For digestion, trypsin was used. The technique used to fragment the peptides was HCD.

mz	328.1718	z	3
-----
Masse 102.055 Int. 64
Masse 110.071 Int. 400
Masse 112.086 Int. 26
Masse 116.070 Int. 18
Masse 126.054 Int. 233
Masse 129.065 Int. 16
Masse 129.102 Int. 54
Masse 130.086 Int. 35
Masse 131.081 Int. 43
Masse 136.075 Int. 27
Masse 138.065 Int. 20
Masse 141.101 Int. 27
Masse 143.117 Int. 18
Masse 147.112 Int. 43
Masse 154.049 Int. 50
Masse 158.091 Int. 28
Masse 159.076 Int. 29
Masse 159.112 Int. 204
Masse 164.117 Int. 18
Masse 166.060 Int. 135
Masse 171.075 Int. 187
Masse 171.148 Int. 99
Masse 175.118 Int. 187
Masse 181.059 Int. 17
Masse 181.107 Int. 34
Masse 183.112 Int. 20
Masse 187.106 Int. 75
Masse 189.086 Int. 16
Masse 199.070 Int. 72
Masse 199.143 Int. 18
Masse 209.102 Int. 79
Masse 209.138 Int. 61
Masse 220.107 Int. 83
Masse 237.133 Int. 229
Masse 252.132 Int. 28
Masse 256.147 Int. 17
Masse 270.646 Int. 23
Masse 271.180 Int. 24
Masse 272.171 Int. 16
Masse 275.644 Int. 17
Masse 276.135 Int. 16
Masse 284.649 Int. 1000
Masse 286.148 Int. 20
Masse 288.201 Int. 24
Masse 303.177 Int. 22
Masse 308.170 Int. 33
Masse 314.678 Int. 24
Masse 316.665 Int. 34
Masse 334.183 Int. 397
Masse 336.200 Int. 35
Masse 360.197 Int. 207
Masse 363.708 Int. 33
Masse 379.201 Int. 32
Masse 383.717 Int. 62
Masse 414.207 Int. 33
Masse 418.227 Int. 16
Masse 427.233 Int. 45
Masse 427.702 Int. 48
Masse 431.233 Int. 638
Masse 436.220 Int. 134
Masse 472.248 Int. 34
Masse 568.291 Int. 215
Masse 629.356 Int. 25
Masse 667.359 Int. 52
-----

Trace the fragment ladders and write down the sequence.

A neutral mass of 981.494 Da follows from the precursor at m/z 328.1718 with charge 3+.

The y series is read from the C-terminus and starts from water plus a proton (19.018):
y1 175.118: +156.100 = R
y2 303.177: +128.059 = Q
y3 360.197: +57.020 = G
y4 431.233: +71.036 = A
y5 568.291: +137.058 = H
y6 667.359: +99.068 = V
Step from the final y ion to the whole peptide (MH+): 315.14 = tentatively E + W, order unknown

These steps get as far as <315.14>VHAGQR, leaving the gaps open.

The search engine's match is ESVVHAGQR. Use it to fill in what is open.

315.14 Da is ESV, whose residues add up to 315.143.
Total: 981.499 Da calculated, 981.494 Da from the precursor.

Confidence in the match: 99%
Interpreted peaks: 102.055 [a1], 110.071 [H immonium], 112.086 [R-NH3 immonium], 129.065 [int(AG)], 158.091 [y1-NH3], 159.112 [int(SV-CO)], 171.148 [int(VV-CO)], 175.118 [y1], 181.107 [int(HA-CO)], 187.106 [int(SV)], 189.086 [a2], 199.070 [b2-H2O], 199.143 [int(VV)], 209.102 [int(HA)], 209.138 [int(VH-CO)], 237.133 [int(VH)], 256.147 [y7³⁺], 276.135 [y5-NH3²⁺], 284.649 [y5²⁺], 286.148 [y2-NH3], 303.177 [y2], 308.170 [int(VHA)], 334.183 [y6²⁺], 336.200 [int(VVH)], 360.197 [y3], 383.717 [y7²⁺], 414.207 [y4-NH3], 418.227 [y8-H2O²⁺], 427.233 [y8²⁺], 431.233 [y4], 568.291 [y5], 667.359 [y6]